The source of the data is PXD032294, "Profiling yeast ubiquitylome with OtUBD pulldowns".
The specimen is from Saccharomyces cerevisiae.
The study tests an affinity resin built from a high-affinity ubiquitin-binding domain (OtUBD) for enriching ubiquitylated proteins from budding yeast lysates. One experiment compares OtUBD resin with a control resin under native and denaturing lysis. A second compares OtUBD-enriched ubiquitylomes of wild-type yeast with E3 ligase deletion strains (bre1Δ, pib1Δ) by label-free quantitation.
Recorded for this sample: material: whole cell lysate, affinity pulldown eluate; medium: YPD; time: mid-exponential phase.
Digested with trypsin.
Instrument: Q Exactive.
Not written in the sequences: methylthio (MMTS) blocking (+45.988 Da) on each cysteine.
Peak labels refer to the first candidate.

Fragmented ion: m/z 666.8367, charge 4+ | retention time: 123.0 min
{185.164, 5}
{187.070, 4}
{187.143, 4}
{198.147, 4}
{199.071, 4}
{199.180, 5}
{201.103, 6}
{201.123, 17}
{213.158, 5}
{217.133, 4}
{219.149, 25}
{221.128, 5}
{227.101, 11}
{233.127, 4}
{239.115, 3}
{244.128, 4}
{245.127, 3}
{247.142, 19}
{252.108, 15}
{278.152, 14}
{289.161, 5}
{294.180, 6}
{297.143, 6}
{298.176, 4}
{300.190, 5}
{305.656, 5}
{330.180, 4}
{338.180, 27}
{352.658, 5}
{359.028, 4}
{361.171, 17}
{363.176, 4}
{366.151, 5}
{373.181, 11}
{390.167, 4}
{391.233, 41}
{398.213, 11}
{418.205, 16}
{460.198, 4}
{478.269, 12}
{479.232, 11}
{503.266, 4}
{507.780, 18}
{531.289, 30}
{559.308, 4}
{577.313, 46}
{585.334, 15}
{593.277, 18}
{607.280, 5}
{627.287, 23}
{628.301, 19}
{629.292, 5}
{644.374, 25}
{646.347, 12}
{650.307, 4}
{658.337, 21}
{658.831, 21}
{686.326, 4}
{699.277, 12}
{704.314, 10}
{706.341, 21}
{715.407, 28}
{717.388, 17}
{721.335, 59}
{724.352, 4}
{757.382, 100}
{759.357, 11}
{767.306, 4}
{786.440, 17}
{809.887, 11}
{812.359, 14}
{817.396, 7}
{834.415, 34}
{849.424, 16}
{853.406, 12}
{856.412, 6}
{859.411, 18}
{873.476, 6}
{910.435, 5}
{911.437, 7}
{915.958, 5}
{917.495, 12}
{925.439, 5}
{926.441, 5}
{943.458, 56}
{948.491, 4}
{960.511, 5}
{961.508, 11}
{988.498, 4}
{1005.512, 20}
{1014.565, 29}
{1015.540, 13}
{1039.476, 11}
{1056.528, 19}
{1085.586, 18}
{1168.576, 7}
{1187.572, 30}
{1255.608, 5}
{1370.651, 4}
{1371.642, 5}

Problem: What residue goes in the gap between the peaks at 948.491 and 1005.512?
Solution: Between the peaks lies a gap of 57.021, matching glycine (G), for which the residue mass is 57.021.

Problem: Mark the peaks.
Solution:
398.213,y3 +NHK
849.424,y7
948.491,y8 +V
1005.512,y9 +G
503.266,y9++
1168.576,y10 +Y
1255.608,y11 +S
628.301,y11++
1370.651,y12 +D
759.357,y13++ +F
809.887,y14++ +T
859.411,y15++ +V
915.958,y16++ +I
252.108,b2 +NH
366.151,b3 +N
479.232,b4 +L
593.277,b5 +N
297.143,b5++
721.335,b6 +Q
361.171,b6++
834.415,b7 +I
988.498,y9-NH3
704.314,b6-NH3
352.658,b6-NH3++
817.396,b7-NH3
943.458,b17-NH3++
244.128,internal GVS
1371.642,y12 M+1

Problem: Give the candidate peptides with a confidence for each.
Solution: NHNLNQIIVTFDSYGVSNHINHK
ID confidence: 99%
Other contenders: nothing close
Likely interfering peptide: KSEDFVFGESSAALLENR, 3+, precursor 667.00. Ions: y2 289.161, y3 418.205, y4 531.289, y5 644.374, b6 706.341, y6 715.407, y7 786.440, b7 853.406, y8 873.476, y9 960.511, b9 1039.476